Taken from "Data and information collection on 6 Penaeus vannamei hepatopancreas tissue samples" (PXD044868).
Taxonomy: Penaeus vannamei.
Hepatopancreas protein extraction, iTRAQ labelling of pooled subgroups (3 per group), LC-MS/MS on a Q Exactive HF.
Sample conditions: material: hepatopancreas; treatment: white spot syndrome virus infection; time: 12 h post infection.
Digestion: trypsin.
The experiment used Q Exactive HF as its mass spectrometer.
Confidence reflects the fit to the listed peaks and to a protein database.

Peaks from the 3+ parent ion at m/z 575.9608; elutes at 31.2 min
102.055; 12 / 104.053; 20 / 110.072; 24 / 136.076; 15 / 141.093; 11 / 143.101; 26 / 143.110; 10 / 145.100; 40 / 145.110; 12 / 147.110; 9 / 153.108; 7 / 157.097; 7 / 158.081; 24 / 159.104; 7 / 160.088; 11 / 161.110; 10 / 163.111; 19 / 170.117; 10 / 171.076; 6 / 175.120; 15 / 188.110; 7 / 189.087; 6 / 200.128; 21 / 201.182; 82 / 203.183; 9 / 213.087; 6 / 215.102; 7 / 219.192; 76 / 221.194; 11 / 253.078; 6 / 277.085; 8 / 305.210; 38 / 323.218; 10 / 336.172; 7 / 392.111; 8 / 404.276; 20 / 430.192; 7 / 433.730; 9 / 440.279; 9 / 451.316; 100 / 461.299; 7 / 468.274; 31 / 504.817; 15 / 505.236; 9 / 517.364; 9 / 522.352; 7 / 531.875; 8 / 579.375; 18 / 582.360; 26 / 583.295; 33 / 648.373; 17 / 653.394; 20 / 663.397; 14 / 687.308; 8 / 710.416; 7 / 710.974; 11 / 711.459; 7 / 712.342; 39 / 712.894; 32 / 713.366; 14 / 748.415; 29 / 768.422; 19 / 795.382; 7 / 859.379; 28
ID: [iTRAQ8plex]-YDEM[Oxidation]VDAMK[iTRAQ8plex] (99%)
Modifications: an iTRAQ 8-plex tag on the N-terminus, oxidation on M4 and an iTRAQ 8-plex tag on K9
Molecular formula: C60[13C]14H120N16[15N]2O24S2
Backbone bonds with an ion: 8 of 8
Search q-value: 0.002
Neutral mass: 1724.861 Da
Fragment annotation: imm(E) = 102.055; imm(M) = 104.053; imm(Y) = 136.076; whole tag = 305.210; DEM[Oxidation] internal = 392.111; a1 = 440.279; y1 = 451.316; b1 = 468.274; y2 = 582.360; b2 = 583.295; y3 = 653.394; b3 = 712.342; y4 = 768.422; b4-CH4SO = 795.382; b4 = 859.379